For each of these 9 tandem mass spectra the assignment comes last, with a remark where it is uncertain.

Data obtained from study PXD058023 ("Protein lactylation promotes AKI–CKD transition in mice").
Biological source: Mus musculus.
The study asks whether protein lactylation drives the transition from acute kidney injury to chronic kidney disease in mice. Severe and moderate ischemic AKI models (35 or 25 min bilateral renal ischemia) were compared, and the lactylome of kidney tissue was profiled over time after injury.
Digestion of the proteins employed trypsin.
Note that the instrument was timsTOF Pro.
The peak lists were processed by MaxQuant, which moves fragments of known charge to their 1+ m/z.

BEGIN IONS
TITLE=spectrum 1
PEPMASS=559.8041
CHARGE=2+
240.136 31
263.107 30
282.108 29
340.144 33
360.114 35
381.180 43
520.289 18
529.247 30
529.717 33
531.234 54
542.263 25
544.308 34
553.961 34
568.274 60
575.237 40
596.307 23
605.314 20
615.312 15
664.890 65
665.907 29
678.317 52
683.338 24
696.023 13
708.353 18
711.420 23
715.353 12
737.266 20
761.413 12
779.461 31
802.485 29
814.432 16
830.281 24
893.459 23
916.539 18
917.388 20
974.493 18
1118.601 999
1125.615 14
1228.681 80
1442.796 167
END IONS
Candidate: MAHKFITGK[hydroxyisobutyryl], very low or MAHK[hydroxyisobutyryl]FITGK, very low
Assignments, assuming the first:
ion	m/z
y6+	779.461
y7+	916.539
b3+	340.144
b5+	615.312
precursor+	1118.601

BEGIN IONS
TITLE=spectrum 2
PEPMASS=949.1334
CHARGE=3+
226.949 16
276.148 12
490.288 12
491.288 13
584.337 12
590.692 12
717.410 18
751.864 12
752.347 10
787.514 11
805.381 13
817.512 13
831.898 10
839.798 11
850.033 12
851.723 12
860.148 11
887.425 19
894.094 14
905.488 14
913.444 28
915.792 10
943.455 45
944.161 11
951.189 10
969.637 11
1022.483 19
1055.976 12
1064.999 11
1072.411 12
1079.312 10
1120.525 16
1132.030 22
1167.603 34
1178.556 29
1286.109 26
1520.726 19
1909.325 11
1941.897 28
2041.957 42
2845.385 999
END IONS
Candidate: LKDLNSQADSLM[Oxidation]TSSAFDTSQVK[hydroxyisobutyryl]EK, very low or LKDLNSQADSLM[Oxidation]TSSAFDTSQVKEK[hydroxyisobutyryl], very low
Assignments, assuming the first:
ion	m/z
y3+	490.288
y5+	717.410
y7+	905.488
y9+	1167.603
y15++	887.425
b5+	584.337
b14+	1520.726
b17++	913.444
b19+	2041.957
b20++	1064.999
b22++	1178.556
b14-H2O++	751.864
b14-NH3++	752.347
b20-H2O++	1055.976
b21-NH3++	1120.525
precursor-NH3+++	943.455
precursor+	2845.385

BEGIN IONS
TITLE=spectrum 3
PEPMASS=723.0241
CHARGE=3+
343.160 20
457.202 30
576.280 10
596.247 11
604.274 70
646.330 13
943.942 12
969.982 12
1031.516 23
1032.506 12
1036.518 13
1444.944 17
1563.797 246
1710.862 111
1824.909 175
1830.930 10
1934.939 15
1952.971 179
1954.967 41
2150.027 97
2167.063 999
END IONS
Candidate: DVQNFPAATDEKDK[hydroxyisobutyryl]FVEK, very low or DVQNFPAATDEK[hydroxyisobutyryl]DKFVEK, very low
Assignments, assuming the first:
ion	m/z
y13+	1563.797
y14+	1710.862
y15+	1824.909
y16+	1952.971
b3+	343.160
b4+	457.202
b5+	604.274
y16-H2O+	1934.939
a5+	576.280
precursor+	2167.063

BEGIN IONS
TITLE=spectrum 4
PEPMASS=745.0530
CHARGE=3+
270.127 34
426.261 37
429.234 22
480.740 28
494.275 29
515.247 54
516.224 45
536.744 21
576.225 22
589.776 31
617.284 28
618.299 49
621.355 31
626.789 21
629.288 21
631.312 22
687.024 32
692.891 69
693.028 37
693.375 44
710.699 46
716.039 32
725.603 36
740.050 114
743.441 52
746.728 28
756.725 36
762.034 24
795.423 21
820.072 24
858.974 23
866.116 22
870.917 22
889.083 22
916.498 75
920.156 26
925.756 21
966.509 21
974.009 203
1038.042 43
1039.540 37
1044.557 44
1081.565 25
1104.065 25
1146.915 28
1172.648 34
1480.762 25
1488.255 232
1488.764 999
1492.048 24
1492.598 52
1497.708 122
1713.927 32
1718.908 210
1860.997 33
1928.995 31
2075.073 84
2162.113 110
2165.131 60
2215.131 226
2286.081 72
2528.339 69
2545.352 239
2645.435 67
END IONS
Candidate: ASQDINKYIAWYQHKPGK[hydroxyisobutyryl], very low or ASQDINK[hydroxyisobutyryl]YIAWYQHKPGK, very low
Assignments, assuming the first:
ion	m/z
y13+	1718.908
y14++	916.498
y15++	974.009
y16+	2075.073
y16++	1038.042
y17+	2162.113
y17++	1081.565
b5+	515.247
b6+	629.288
y15-H2O+	1928.995

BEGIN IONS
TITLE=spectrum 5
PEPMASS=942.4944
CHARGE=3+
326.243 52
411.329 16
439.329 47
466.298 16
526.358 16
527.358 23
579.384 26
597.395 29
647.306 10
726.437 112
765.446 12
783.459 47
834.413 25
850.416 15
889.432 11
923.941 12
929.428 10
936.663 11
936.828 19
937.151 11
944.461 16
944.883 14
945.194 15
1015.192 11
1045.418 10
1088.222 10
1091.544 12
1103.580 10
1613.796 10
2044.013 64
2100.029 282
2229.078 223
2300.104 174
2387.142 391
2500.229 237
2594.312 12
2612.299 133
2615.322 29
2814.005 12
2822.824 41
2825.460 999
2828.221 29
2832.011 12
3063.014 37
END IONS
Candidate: VIIISAEGPVFSSGHDLK[hydroxyisobutyryl]ELTDAQGR, low
Assignments:
ion	m/z
y6+	647.306
y8+	889.432
y9+	1103.580
y15++	850.416
y16++	923.941
y19+	2100.029
y20+	2229.078
y21+	2300.104
y22+	2387.142
y23+	2500.229
b3+	326.243
b4+	439.329
b5+	526.358
b6+	597.395
b7+	726.437
b8+	783.459
b24+	2594.312
b6-H2O+	579.384
b8-H2O+	765.446
a4+	411.329
precursor-NH3+++	936.828
precursor+	2825.460

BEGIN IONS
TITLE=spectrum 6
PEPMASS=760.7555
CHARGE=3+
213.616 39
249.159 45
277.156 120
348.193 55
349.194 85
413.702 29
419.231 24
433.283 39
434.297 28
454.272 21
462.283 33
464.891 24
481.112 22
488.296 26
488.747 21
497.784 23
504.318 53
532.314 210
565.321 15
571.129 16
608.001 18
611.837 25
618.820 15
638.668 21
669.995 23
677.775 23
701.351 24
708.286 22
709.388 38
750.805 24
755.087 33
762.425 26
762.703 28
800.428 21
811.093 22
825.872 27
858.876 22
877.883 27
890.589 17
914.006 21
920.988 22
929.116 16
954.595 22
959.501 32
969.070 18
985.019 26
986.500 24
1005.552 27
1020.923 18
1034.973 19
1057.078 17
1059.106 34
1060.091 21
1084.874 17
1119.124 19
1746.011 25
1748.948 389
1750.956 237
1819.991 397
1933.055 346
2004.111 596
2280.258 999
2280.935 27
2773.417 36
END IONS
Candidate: YLAIAPPIIK[hydroxyisobutyryl]QSTIVC[Carbamidomethyl]HNR, very low
Assignments:
ion	m/z
y3++	213.616
y8+	986.500
y14+	1748.948
y15+	1819.991
y16+	1933.055
y17+	2004.111
y18++	1059.106
b2+	277.156
b3+	348.193
b5+	532.314
a2+	249.159
a5+	504.318
precursor-NH3+++	755.087
precursor+	2280.258

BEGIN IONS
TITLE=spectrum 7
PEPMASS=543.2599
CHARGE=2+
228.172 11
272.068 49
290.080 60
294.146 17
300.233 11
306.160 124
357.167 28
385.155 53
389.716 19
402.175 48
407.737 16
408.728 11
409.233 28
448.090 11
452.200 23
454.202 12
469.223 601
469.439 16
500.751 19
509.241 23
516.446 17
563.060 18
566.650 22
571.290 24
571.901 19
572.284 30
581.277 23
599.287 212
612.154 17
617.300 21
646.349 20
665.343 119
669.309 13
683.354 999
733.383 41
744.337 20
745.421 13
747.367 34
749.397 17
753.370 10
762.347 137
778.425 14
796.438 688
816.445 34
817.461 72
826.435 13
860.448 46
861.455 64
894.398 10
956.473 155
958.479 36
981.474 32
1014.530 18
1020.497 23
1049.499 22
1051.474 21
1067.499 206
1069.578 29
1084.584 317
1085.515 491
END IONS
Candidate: EC[Carbamidomethyl]IK[hydroxyisobutyryl]YMR, high
Mods: carbamidomethylation on C2 and hydroxyisobutyrylation on K4; Elemental formula: C46H76N12O14S2; Precursor mass error: +0.7 ppm; Share of listed intensity explained: 71%; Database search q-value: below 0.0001; Protein: Myosin light chain kinase, smooth muscle (Mylk, Q6PDN3); Taxon: Mus musculus
Assignments:
ion	m/z
y2+	306.160
y3+	469.223
y4+	683.354
y5+	796.438
y6+	956.473
b2+	290.080
b4+	617.300
y3-NH3+	452.200
y4-H2O+	665.343
b2-H2O+	272.068
b3-H2O+	385.155
b4-H2O+	599.287
b5-H2O+	762.347
precursor+	1085.515
int(K[hydroxyisobutyryl]YM)	509.241

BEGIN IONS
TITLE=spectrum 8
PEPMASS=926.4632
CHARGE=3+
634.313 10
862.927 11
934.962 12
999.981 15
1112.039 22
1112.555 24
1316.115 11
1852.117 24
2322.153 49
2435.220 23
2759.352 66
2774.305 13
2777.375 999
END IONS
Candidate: VNEIVETNRPDSK[hydroxyisobutyryl]NWQYQETIK, very low
Assignments:
ion	m/z
y17++	1112.039
y18+	2322.153
y19+	2435.220
b11++	634.313
b15++	934.962
b21++	1316.115
precursor+	2777.375

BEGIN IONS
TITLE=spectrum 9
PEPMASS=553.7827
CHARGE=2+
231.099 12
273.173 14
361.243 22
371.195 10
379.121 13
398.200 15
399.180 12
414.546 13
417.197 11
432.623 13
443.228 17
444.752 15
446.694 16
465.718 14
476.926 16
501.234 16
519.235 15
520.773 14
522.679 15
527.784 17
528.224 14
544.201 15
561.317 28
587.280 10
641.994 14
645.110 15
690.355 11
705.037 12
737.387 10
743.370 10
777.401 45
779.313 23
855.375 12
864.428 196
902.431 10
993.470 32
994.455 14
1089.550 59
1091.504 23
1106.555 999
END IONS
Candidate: LESSEAEK[hydroxyisobutyryl]K, moderate or LESSEAEKK[hydroxyisobutyryl], very low
Protein: Ankycorbin (Rai14, Q9EP71); Taxon: Mus musculus
Assignments, assuming the first:
ion	m/z
y2+	361.243
y4+	561.317
y6+	777.401
y7+	864.428
y8+	993.470
b4+	417.197
b5-H2O+	528.224
precursor+	1106.555